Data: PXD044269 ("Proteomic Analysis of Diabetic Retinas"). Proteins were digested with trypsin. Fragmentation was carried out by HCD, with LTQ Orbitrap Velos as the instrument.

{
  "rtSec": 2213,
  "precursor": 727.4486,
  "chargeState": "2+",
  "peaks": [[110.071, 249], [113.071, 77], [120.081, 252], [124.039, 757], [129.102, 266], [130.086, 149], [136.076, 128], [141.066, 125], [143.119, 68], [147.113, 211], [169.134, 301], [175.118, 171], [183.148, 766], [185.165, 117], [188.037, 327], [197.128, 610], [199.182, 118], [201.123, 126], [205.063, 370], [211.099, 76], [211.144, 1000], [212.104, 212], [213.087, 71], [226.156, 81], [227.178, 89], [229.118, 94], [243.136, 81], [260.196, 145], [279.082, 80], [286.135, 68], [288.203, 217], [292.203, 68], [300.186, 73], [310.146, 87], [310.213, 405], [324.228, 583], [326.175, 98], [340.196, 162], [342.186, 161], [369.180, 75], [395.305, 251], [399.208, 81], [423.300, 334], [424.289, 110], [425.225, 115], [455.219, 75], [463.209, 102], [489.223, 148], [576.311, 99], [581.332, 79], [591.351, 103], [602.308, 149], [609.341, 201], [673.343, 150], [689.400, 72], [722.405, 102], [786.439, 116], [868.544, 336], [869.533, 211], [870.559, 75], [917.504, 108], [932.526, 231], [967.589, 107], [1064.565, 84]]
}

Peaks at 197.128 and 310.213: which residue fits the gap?
It works out to 113.085, which fits leucine or isoleucine (L/I) (residue mass 113.084).

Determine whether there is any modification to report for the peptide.
Yes, namely oxidation on M9.

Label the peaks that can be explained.
y1-H2O at 129.102, y1-NH3 at 130.086, y1 at 147.113, a2 at 169.134, b2 at 197.128, y2 at 260.196, b3-H2O at 292.203, b3 at 310.213, int PII at 324.228, int PIM at 342.186, a4 at 395.305, b4 at 423.300, int PIMM(+15.99) at 489.223, y5 at 591.351, int PIMM(+15.99)L at 602.308, int PIMM(+15.99)LA at 673.343, y6 at 722.405, y8 at 932.526

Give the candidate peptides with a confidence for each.
  VPIIVPIMM(+15.99)LAIK	0.95
  VPIIVPIM(+15.99)MLAIK	0.05
Too few site-determining ions to place the modification firmly.

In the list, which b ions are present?
b2, b3 and b4.

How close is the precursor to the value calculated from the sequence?
Computed m/z 727.4479, giving +1.0 ppm error.

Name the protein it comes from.
AP-3 complex subunit beta-2 (Ap3b2, Q9JME5), residues 139 to 151.